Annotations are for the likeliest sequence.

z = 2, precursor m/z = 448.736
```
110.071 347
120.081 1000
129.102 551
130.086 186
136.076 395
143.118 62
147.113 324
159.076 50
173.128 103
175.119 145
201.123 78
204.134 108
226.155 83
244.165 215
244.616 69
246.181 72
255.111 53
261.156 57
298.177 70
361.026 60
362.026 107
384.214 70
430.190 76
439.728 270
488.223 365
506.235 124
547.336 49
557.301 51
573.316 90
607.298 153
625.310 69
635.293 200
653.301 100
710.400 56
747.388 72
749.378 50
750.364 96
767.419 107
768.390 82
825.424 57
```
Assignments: 147.113 y1; 244.165 y2; 547.336 y4; 710.400 y5; 767.419 y6; 384.214 y6++; 506.235 b4; 653.301 b5; 750.364 b6; 129.102 y1-H2O; 130.086 y1-NH3; 226.155 y2-H2O; 488.223 b4-H2O; 244.616 b4-H2O++; 635.293 b5-H2O; 159.076 a2; 625.310 a5; 439.728 p-H2O++; 120.081 imm F; 136.076 imm Y
Candidate sequences:
* EGYRFPK, probability 0.99
Modifications: none | Chemical formula: C42H61N11O11 | Explained intensity: 70% | Backbone bonds with an ion: 6 of 6 | Neutral mass: 895.457 Da

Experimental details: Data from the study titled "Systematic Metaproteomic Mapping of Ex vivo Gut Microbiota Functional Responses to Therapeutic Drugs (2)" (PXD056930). Experimental condition: organism: human gut metagenome; material: feces (ex vivo cultured gut microbiota). The sample was digested using trypsin. Note that the data were acquired on Orbitrap Exploris 480 with HCD fragmentation.